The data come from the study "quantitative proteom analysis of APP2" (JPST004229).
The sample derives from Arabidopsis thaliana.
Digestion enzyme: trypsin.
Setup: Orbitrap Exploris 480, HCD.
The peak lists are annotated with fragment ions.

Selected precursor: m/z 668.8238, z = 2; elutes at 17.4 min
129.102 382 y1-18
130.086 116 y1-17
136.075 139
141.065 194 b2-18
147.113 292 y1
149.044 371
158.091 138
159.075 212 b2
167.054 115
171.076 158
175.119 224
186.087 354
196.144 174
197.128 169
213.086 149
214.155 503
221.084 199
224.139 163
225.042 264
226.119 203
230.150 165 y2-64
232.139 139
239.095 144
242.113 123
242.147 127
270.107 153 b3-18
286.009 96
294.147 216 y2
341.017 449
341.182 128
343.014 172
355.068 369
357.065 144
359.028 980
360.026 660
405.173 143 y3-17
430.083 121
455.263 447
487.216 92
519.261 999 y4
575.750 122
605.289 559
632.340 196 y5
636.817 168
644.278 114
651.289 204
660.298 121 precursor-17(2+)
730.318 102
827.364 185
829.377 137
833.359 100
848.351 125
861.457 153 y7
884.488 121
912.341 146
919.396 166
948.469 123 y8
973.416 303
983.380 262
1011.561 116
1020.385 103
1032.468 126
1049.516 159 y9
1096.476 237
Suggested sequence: ASETSTQLPQM[Oxidation]K (high, 99%)
Theoretical neutral mass: 1335.6340 Da
Backbone bonds with an ion: 8 of 11
Stretches of unproven order: A1-S2, T6-Q7, P9-Q10